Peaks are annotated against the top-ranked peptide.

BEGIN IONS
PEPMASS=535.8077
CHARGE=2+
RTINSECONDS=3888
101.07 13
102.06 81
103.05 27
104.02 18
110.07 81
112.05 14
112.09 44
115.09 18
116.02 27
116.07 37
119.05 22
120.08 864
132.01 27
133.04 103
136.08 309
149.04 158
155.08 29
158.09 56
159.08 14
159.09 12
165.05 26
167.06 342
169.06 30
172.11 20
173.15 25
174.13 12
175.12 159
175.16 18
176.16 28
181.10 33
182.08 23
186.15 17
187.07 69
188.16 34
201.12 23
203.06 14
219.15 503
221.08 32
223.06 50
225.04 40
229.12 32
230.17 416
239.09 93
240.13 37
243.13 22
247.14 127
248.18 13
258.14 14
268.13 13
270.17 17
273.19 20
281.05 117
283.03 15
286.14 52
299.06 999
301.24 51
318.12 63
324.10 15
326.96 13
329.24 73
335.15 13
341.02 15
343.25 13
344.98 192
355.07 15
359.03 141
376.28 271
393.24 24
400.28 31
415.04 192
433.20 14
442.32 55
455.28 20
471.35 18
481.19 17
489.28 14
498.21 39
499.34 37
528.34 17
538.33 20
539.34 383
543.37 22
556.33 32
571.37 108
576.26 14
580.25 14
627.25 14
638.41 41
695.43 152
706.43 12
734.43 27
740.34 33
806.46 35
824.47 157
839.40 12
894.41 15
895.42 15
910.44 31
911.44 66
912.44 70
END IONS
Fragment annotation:
102.06  E immonium
120.08  F immonium
136.08  Y immonium
219.15  a2
230.17  intact tag
247.14  b2
268.13  int. VEG-H2O
286.14  int. VEG
376.28  y1
433.20  b4
539.34  y2
638.41  y3
695.43  y4
806.46  y5-H2O
824.47  y5
Peptide call: FVEGVYK[TMT6plex] (prob. 98%)
Modified residues: a TMT 6/10/11-plex tag on K7 | Matched intensity: 42% | Cleavages seen: 5 of 6 | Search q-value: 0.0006 | Organism: Canis lupus | Precursor neutral mass: 1069.601 Da | Stretches of unproven order: F1-V2

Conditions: The material is from Canis lupus familiaris. Experimental condition: material: cerebrospinal fluid. Cleavage enzyme: trypsin. Measured on Q Exactive Plus.